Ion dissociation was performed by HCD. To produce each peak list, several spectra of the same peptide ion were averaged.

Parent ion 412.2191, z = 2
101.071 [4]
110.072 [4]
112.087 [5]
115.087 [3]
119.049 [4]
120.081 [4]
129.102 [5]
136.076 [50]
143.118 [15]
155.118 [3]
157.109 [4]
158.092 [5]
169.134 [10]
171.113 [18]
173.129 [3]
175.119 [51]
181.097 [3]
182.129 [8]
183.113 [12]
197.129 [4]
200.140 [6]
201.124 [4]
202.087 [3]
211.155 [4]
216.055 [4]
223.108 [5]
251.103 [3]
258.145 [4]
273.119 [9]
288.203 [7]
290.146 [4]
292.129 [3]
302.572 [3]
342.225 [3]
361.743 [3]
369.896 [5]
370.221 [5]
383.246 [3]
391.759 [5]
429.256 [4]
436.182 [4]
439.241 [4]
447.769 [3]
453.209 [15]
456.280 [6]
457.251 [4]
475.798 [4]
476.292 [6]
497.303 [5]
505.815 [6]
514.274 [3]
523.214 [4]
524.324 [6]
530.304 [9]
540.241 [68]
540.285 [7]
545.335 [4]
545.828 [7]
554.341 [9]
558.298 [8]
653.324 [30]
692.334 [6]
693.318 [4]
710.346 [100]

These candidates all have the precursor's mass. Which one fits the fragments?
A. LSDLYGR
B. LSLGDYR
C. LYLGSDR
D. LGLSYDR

D: LGLSYDR.

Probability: 0.99
Fragment annotation: y6 at 710.346; y4 at 540.241; y1 at 175.119; imm Y at 136.076; y5 at 653.324; b2 at 171.113; y3 at 453.209; a2 at 143.118; internal LS-18 at 183.113; y2-17 at 273.119; y6-18 at 692.334; y1-17 at 158.092; internal SY-28 at 223.108; imm R-17 at 112.087; y4-17 at 523.214; y3-17 at 436.182; internal LS at 201.124; internal GLS at 258.145; y6-17 at 693.318; y2 at 290.146; y1-18 at 157.109; internal LS-28 at 173.129; internal SY at 251.103